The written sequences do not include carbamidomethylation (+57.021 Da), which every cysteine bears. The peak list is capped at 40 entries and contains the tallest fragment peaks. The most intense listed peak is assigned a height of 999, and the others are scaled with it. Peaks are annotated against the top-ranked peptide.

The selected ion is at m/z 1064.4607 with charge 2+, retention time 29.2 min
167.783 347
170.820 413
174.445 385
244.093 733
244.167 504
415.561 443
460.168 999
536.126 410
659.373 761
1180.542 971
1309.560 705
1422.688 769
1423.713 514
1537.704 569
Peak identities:
mz,ion
244.17,y(2) +PK
659.37,y(6)
1180.54,y(10)
1422.69,y(12) +LE
1537.70,y(13) +D
460.17,b(4)
244.09,internal-NE
What it could be: {"DTNEMDLENYEDTLNSPK": "highly likely, 90%"}
Elemental formula: C87H134N22O38S; Precursor mass error: +5.6 ppm; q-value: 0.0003; Order not fixed by the main ion series: D1-E4, L7-E8, N9-D12, T13-S16, P17-K18

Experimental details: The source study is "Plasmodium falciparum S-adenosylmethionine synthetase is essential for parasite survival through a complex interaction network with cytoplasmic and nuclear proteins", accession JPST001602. Sample details: organism: Plasmodium falciparum; strain: NF54; extract: streptavidin pull-down of biotinylated proteins; method: nanoLC-MS/MS Orbitrap Exploris 480 DDA positive mode. Protease: trypsin. Fragmentation: HCD.